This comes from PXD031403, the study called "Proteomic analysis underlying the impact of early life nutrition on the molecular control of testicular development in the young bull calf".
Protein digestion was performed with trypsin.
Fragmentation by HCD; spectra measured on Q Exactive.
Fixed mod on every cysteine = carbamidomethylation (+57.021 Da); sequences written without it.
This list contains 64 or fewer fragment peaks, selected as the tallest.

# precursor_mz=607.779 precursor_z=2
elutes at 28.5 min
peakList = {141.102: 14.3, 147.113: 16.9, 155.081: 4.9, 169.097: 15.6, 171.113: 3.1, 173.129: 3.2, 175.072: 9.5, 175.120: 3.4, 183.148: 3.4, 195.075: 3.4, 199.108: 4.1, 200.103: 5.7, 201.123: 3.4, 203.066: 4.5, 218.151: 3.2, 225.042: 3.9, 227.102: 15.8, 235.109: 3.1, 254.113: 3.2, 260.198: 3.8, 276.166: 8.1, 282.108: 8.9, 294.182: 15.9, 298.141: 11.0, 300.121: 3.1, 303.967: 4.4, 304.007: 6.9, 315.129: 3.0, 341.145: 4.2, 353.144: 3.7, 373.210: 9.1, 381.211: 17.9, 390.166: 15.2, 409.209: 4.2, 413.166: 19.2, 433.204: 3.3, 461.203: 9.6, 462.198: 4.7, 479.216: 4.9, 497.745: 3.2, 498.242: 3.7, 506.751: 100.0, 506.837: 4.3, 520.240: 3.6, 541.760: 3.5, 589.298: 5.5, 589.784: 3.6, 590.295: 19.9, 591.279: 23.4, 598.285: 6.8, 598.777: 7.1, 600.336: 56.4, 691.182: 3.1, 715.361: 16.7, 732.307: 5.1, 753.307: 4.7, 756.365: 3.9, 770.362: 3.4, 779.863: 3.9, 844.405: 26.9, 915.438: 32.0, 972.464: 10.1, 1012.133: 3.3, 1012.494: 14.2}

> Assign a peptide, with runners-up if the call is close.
{"DSPAEDPENIK": "high"}

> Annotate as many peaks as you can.
y1 = 147.113, y2 = 260.198, y5 = 600.336, y6 = 715.361, y7 = 844.405, y8 = 915.438, y9 = 1012.494, y9++ = 506.751, b2 = 203.066, b3 = 300.121, y9-H2O++ = 497.745, y9-NH3++ = 498.242, b3-H2O = 282.108, b4-H2O = 353.144, a2 = 175.072, p-H2O++ = 598.777, int PA-CO = 141.102, int PA = 169.097, int PE-CO = 199.108, int PE = 227.102, int PAE = 298.141, int PEN = 341.145, int PAED = 413.166

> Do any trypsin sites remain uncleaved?
No missed cleavages.

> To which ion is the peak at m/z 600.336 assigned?
The ion observed at m/z 600.336 is y5. It represents the last 5 residues (PENIK), charge 1+.